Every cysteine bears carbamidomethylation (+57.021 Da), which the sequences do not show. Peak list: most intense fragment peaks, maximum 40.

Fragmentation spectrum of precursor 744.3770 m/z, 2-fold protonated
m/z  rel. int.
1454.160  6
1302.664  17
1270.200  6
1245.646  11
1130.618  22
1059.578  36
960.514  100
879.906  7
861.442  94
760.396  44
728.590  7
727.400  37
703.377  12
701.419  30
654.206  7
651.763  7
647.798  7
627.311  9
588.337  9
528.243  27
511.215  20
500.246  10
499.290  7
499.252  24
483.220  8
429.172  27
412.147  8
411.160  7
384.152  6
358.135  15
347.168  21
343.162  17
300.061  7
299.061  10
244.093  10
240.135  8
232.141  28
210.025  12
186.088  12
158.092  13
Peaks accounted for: {"a2": 158.09, "b2": 186.09, "y2": 232.14, "internal AGD": 244.09, "internal GDAV": 343.16, "y3": 347.17, "b4": 358.14, "b5-H2O": 411.16, "b5-NH3": 412.15, "b5": 429.17, "a6": 500.25, "b6-NH3": 511.22, "b6": 528.24, "b7": 627.31, "y7": 703.38, "y8": 760.40, "y9": 861.44, "y10": 960.51, "y11": 1059.58, "y12": 1130.62, "y13": 1245.65, "y14": 1302.66}
Rank 1: NAGDAVVTGSGLVN[+0.9840]GR (prob. 0.99)
Chemical formula: C60H102N20O24
Theoretical neutral mass: 1486.7376 Da
Mass error: +1.3 ppm
Bond coverage: 10 of 15
Observed mass: 1486.739 Da

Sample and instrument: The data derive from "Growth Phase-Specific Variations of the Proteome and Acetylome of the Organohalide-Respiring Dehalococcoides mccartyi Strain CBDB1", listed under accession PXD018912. Sample origin: Dehalococcoides mccartyi CBDB1. Urea lysis with freeze/thaw and sonication, DTT/IAA, trypsin digestion, C18 desalting; acetyl-lysine peptides enriched with PTMScan antibody beads; nanoLC C18 100 min gradient, Orbitrap Fusion or Q Exactive HF, HCD data-dependent acquisition. Sample conditions: strain: CBDB1; material: cells; medium: carbonate-buffered synthetic medium with acetate, hydrogen and 1,2,3-trichlorobenzene. The enzyme used for digestion was trypsin.